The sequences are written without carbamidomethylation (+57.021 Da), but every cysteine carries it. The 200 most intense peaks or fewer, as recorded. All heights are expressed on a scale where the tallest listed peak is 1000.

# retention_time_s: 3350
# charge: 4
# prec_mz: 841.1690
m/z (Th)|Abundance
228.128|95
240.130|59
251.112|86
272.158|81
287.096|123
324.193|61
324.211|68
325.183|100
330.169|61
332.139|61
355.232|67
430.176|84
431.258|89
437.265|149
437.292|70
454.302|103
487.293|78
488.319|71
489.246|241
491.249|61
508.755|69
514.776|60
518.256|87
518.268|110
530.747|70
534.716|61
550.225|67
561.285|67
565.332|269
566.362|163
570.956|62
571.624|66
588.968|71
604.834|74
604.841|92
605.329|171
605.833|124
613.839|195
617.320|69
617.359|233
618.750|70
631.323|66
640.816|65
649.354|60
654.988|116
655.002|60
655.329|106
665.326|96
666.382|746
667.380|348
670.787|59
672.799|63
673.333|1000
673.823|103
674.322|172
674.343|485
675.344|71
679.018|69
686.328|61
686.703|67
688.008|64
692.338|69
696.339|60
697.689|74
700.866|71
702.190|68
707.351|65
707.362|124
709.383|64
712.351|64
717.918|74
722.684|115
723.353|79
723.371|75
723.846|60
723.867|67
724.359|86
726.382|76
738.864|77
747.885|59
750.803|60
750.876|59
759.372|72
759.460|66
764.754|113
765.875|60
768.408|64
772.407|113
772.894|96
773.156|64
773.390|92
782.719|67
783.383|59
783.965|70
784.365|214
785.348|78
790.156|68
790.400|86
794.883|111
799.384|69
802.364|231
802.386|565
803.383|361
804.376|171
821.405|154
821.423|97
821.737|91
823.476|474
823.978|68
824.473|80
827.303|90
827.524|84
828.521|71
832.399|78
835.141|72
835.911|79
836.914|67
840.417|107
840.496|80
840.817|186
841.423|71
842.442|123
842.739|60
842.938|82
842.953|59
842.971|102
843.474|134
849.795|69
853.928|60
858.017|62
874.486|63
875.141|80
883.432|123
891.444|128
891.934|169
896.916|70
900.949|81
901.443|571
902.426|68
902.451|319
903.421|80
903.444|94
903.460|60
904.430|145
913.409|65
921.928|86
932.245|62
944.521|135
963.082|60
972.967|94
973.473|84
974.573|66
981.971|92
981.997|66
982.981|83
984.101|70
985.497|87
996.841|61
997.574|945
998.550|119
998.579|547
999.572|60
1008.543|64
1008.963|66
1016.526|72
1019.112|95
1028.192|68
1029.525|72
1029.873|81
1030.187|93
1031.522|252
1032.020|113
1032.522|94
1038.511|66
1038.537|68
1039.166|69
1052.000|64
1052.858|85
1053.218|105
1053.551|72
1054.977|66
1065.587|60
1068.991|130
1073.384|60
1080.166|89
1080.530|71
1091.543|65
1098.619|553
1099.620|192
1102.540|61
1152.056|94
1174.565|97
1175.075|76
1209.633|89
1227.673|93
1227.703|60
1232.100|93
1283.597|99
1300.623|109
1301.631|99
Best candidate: IVGYNTEADVHFVPVSAYVGDNLVEPSPNMK, probability 90%
Theoretical neutral mass: 3360.6336 Da; Matched intensity: 23%; Source protein: Elongation factor 1-alpha (tuf, A0ABY6HQ50); Position in protein: 180-210; Precursor neutral mass: 3360.647 Da
Peaks accounted for:
mz,ion
673.333,y6
901.443,y8
802.386,y7
803.383,y7 13C
902.451,y8 13C
1031.522,b19++
489.246,y4
784.365,y7-H2O
891.934,b17-NH3++
891.444,b17-H2O++
883.432,y8-H2O
1032.020,b19++ 13C
1300.623,y12
673.823,b12++
1283.597,y12-NH3
1301.631,y12 13C
821.423,b15++
1174.565,b22++
972.967,b18-H2O++
1032.522,b19++ 13C2
981.971,b18++
973.473,b18-H2O++ 13C
430.176,internal-SPNM
723.353,b13++
785.348,y7-NH3
1175.075,b22++ 13C
759.372,b7-H2O
903.460,y8 13C2

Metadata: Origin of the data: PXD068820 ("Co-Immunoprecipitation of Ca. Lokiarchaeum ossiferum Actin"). Origin (species): Candidatus Lokiarchaeum ossiferum. Conditions of this sample: material: formaldehyde-crosslinked cell lysate; treatment: anti-Lokiactin antibody pull-down; extract: immunoprecipitation, on-bead digest. Digestion: trypsin. Measured on timsTOF HT.